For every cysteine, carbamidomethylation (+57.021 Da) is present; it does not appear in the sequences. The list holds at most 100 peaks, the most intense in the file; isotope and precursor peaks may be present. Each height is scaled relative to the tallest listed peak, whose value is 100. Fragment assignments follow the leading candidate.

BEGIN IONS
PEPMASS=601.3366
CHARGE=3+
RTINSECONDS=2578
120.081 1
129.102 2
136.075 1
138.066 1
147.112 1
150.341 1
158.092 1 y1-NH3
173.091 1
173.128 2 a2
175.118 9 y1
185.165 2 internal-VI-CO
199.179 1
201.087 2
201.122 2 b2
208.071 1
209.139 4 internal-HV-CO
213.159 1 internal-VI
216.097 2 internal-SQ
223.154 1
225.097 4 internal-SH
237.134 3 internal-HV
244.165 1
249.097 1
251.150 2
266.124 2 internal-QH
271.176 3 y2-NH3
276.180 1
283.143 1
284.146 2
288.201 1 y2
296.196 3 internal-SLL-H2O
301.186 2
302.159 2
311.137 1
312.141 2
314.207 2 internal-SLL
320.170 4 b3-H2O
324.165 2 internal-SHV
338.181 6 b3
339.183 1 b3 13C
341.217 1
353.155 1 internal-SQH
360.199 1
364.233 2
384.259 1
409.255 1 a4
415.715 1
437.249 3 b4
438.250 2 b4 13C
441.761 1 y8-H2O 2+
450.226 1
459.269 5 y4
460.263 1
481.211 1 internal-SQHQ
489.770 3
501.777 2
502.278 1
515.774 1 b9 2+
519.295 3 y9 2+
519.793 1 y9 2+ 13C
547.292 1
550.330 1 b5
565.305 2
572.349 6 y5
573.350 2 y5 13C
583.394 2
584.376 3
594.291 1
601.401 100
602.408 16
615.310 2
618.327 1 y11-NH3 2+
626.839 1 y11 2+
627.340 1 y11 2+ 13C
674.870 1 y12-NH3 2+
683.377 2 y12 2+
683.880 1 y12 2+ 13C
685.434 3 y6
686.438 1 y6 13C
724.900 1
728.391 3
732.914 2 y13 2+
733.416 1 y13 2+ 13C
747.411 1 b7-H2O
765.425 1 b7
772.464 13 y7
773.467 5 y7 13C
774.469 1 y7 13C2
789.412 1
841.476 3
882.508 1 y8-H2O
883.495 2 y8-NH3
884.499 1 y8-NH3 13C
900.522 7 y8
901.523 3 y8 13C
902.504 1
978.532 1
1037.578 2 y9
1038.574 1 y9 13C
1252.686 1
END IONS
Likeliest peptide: LSHVISQHQSLLGNIR, probability 99%
Modifications: none
Chemical formula: C78H132N26O23
Monoisotopic mass: 1800.9959 Da
Error: -4.4 ppm
Intensity explained: 43%
Bond coverage: 12 of 15
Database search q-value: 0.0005
Source protein: ATP synthase F(1) complex subunit alpha, mitochondrial (Atp5f1a, Q03265)
Neutral mass: 1800.988 Da
Cleavage: one end was not made by the enzyme
Residues whose order the peaks leave open: L1-S2, S6-Q7, G13-N14

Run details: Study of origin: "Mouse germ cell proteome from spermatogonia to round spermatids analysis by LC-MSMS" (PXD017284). The biological material was derived from Mus musculus. The sample: material: male germ cells; fraction: fraction 5. Enzymatic digestion was performed using trypsin. Instrument and fragmentation method: Q Exactive HF, HCD.